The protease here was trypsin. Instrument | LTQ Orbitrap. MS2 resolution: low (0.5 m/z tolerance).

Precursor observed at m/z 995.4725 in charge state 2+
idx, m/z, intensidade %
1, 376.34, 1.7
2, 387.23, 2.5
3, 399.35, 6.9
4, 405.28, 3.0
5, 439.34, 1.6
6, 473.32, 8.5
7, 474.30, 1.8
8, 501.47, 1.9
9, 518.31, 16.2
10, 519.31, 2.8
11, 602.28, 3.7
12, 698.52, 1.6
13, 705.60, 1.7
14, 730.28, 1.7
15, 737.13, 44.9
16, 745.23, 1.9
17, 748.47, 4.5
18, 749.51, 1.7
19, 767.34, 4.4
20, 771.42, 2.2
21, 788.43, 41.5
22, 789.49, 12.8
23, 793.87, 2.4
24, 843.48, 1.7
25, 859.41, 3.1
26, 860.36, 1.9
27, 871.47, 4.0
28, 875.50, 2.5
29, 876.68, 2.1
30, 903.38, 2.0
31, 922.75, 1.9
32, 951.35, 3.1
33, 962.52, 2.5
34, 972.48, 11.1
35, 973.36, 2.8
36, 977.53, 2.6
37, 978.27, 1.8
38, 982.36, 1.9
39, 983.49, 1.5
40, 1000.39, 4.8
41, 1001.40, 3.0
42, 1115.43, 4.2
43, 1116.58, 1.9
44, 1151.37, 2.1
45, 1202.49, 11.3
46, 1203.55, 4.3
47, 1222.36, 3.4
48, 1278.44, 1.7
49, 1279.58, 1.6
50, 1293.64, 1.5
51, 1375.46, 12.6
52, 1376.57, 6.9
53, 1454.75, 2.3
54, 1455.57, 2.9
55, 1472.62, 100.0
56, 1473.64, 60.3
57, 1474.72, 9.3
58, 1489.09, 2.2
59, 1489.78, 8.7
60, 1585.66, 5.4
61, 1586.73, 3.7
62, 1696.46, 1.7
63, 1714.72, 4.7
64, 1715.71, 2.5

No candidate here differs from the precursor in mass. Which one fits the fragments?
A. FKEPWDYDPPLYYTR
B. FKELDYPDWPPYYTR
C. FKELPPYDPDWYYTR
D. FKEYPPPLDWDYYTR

Option C: FKELPPYDPDWYYTR.

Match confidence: secure, 99%
Peak assignments:
602.28  y4+
788.43  y5+ +W
903.38  y6+ +D
1000.39  y7+ +P
1115.43  y8+ +D
1375.46  y10+ +PY
1472.62  y11+ +P
737.13  y11++
1585.66  y12+ +L
405.28  b3+ +FKE
518.31  b4+ +L
875.50  b7+ +PPY
1202.49  b10+ +DPD
771.42  y5-NH3+
982.36  y7-H2O+
1455.57  y11-NH3+
387.23  b3-H2O+
972.48  b8-H2O+
962.52  a8+
519.31  b4+ isotope
789.49  y5+ isotope
983.49  y7-H2O+ isotope
1001.40  y7+ isotope
1116.58  y8+ isotope
1203.55  b10+ isotope
1376.57  y10+ isotope
1473.64  y11+ isotope
1586.73  y12+ isotope